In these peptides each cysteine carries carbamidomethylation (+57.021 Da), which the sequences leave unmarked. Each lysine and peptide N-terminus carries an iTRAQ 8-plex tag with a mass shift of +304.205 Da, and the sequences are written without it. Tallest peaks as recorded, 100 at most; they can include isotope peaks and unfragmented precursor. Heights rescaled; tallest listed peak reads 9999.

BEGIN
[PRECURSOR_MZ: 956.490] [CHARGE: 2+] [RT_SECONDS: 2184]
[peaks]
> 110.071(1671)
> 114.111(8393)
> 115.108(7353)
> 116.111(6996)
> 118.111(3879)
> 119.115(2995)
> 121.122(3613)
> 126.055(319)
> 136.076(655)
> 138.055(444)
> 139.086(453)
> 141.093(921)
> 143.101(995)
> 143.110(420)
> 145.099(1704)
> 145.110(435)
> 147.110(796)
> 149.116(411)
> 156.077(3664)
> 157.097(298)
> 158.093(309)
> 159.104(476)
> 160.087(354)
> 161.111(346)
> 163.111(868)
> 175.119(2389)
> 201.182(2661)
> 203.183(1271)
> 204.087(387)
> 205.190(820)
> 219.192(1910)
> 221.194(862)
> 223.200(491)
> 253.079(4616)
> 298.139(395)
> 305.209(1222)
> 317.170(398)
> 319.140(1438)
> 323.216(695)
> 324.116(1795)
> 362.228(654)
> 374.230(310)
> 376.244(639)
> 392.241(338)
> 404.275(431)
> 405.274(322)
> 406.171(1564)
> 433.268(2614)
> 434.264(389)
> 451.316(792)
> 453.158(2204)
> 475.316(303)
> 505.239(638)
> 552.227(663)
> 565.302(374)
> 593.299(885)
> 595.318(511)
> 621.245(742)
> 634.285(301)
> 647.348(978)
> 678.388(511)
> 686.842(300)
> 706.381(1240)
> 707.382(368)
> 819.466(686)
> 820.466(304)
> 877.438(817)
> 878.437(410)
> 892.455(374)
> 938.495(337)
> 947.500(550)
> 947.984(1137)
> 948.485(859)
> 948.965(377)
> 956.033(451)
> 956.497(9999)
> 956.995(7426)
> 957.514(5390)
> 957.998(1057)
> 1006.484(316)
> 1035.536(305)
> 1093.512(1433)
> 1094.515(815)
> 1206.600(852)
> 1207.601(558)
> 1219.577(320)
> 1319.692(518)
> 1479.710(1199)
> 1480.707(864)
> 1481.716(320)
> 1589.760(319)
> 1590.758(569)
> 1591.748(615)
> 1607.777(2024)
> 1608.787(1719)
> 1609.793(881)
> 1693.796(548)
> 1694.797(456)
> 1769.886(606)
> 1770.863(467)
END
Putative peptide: QCLISETETGNISR (confidence 99%)
PTMs: only the fixed ones
Molecular formula: C71[13C]7H134N23[15N]O29S
Cleavages seen: 8 of 13
Protein: tRNA (cytosine(34)-C(5))-methyltransferase (C7M84_023364, A0A3R7PE78)
Location: 178-191
Organism: Penaeus vannamei
Precursor neutral mass: 1910.965 Da
Cleavage: one end was not made by the enzyme
Residues the ladder does not order: T7-E8, T9-S13
Fragment assignments: y1 = 175.119; y6 = 647.348; y8 = 877.438; y9 = 1006.484; y10 = 1093.512; y11 = 1206.600; y12 = 1319.692; y13 = 1479.710; b1 = 433.268; b2 = 593.299; b3 = 706.381; b4 = 819.466; b6 = 1035.536; y1-NH3 = 158.093; a2 = 565.302; a3 = 678.388; p-H2O 2+ = 947.500; p-NH3 2+ = 947.984; p 2+ = 956.497; reporter ion = 114.111; reporter ion = 115.108; reporter ion = 116.111; reporter ion = 118.111; reporter ion = 119.115; reporter ion = 121.122; b3 iso1 = 707.382; b4 iso1 = 820.466; y8 iso1 = 878.437; p-NH3 2+ iso1 = 948.485; p 2+ iso1 = 956.995; y10 iso1 = 1094.515; y11 iso1 = 1207.601; y13 iso1 = 1480.707; y13 iso2 = 1481.716

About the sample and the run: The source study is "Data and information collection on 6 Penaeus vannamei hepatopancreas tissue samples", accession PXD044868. The sample under study is from Penaeus vannamei. Experimental condition: material: hepatopancreas; treatment: white spot syndrome virus infection; time: 12 h post infection. Protein cleavage by trypsin. The peptides were measured on Q Exactive HF.